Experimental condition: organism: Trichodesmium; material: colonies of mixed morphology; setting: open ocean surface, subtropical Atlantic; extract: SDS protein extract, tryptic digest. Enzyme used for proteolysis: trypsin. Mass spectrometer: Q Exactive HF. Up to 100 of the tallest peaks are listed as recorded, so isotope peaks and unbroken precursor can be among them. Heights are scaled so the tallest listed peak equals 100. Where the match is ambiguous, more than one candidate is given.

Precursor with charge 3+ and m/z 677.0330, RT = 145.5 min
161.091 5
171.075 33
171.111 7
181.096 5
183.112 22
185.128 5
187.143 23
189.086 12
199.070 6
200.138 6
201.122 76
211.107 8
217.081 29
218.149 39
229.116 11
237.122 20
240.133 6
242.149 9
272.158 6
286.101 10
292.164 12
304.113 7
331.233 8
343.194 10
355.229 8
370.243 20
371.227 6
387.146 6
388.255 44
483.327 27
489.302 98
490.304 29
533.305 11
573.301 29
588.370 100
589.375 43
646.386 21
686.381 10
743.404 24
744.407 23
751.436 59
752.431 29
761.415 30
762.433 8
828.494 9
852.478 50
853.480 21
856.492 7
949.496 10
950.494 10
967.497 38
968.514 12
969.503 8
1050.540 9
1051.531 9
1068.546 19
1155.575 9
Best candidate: EVYKALGISTDTYVTGLAK
Match confidence: 0.99
Modifications: none
Chemical formula: C92H149N21O30
Theoretical neutral mass: 2028.0779 Da
Explained intensity: 83%
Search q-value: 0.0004
Neutral mass: 2028.077 Da
Residues the ladder does not order: E1-V2, Y3-G7, A18-K19
Fragment annotation: 161.091: int ST-CO, 171.075: int ST-H2O, 171.111: int LG, 185.128: int AL, 189.086: int ST, 199.070: int TD-H2O, 200.138: y2-H2O, 201.122: a2, 211.107: b2-H2O, 217.081: int TD, 218.149: y2, 229.116: b2, 242.149: int ALG, 272.158: int TGL, 286.101: int STD-H2O, 292.164: int YK, 304.113: int STD, 331.233: y3, 343.194: int TGLA, 355.229: int ALGI, 370.243: y4-H2O, 371.227: y4-NH3, 388.255: y4, 489.302: y5, 490.304: y5 iso1, 573.301: b5-H2O, 588.370: y6, 589.375: y6 iso1, 686.381: b6-H2O, 743.404: b7-H2O, 744.407: b7-H2O iso1, 751.436: y7, 761.415: b7, 852.478: y8, 853.480: y8 iso1, 856.492: b8-H2O, 949.496: y9-H2O, 950.494: y9-H2O iso1, 967.497: y9, 1050.540: y10-H2O, 1051.531: y10-NH3, 1068.546: y10, 1155.575: y11